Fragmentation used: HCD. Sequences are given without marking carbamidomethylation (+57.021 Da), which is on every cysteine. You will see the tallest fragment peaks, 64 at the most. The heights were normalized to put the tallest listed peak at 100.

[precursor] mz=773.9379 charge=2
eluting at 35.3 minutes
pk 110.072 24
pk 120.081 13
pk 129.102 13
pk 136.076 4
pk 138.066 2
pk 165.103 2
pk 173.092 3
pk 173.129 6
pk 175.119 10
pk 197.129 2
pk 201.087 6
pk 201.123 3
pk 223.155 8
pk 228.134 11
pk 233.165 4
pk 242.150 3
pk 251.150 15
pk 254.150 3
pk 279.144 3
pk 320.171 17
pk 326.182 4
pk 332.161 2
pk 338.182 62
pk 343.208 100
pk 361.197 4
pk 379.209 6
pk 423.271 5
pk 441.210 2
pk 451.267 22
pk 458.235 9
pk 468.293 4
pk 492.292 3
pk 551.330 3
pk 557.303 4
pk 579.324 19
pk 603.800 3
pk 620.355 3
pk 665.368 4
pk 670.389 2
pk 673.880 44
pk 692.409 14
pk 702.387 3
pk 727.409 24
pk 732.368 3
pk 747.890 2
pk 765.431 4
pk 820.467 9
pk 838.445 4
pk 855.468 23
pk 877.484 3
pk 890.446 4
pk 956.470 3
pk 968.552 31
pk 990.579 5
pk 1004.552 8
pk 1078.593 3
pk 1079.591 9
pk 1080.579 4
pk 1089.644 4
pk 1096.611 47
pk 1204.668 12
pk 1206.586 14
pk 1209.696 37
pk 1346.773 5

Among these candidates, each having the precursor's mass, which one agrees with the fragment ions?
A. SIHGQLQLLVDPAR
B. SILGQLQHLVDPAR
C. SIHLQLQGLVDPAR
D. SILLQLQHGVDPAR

Candidate C.

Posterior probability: 99%
Peak labels: y1 (175.119) | y3 (343.208) | y4 (458.235) | y5 (557.303) | y6 (670.389) | y7 (727.409) | y8 (855.468) | y9 (968.552) | y10 (1096.611) | y11 (1209.696) | y12^2 (673.880) | b2 (201.123) | b3 (338.182) | b4 (451.267) | b5 (579.324) | b6 (692.409) | b7 (820.467) | b8 (877.484) | b9 (990.579) | b10 (1089.644) | b11 (1204.668) | y3-NH3 (326.182) | y4-NH3 (441.210) | y8-NH3 (838.445) | y10-H2O (1078.593) | y10-NH3 (1079.591) | y12-NH3^2 (665.368) | b3-H2O (320.171) | a2 (173.129) | a4 (423.271) | a5 (551.330) | prec-NH3^2 (765.431) | internal IH-CO (223.155) | internal LQ (242.150) | internal IH (251.150) | internal HLQ (379.209) | internal IHLQ (492.292) | imm(H) (110.072)